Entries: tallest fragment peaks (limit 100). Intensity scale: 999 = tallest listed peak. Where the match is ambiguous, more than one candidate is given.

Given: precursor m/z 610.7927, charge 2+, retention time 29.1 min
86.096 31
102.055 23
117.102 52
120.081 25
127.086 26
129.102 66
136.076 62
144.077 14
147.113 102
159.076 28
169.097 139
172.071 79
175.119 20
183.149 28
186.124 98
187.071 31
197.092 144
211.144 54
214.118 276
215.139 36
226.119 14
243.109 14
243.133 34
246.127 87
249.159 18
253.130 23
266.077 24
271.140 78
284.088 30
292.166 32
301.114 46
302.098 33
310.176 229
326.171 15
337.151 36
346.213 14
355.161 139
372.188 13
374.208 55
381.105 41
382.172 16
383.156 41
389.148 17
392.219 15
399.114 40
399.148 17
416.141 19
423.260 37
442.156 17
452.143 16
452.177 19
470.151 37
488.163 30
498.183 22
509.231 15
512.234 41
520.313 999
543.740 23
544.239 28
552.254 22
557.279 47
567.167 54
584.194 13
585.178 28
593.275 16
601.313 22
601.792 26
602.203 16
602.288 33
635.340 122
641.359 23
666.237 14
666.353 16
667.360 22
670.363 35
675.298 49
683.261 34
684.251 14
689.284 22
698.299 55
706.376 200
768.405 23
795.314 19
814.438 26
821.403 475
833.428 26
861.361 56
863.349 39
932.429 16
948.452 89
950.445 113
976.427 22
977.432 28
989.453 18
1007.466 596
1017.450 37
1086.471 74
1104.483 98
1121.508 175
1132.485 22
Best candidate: VNGEDADPLYK 99%
PTMs: none
Precursor error: -1.0 ppm
Matched intensity: 71%
Cleavages seen: 10 of 10
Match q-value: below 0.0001
Marked peaks:
| m/z | ion |
|---|---|
| 147.113 | y1 |
| 310.176 | y2 |
| 423.260 | y3 |
| 520.313 | y4 |
| 635.340 | y5 |
| 706.376 | y6 |
| 821.403 | y7 |
| 950.445 | y8 |
| 1007.466 | y9 |
| 1121.508 | y10 |
| 214.118 | b2 |
| 271.140 | b3 |
| 129.102 | y1-H2O |
| 292.166 | y2-H2O |
| 932.429 | y8-H2O |
| 989.453 | y9-H2O |
| 1104.483 | y10-NH3 |
| 552.254 | y10-H2O++ |
| 197.092 | b2-NH3 |
| 253.130 | b3-H2O |
| 382.172 | b4-H2O |
| 383.156 | b4-NH3 |
| 498.183 | b5-NH3 |
| 683.261 | b7-H2O |
| 684.251 | b7-NH3 |
| 186.124 | a2 |
| 601.792 | parent-H2O++ |
| 144.077 | int NG-CO |
| 159.076 | int GE-CO |
| 172.071 | int NG |
| 183.149 | int PL-CO |
| 187.071 | int GE |
| 211.144 | int PL |
| 284.088 | int GED-H2O |
| 301.114 | int NGE |
| 302.098 | int GED |
| 326.171 | int DPL |
| 374.208 | int PLY |
| 399.148 | int DADP |
| 416.141 | int NGED |
| 86.096 | L/I immonium |
| 102.055 | E immonium |
| 136.076 | Y immonium |
| 602.288 | parent-H2O++ 13C |

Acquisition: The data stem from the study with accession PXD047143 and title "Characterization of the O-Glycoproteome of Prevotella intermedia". Species: Prevotella intermedia ATCC 25611 = DSM 20706. Experimental condition: strain: ATCC 25611. The proteins had been digested by trypsin. MS instrument: Orbitrap Fusion Lumos.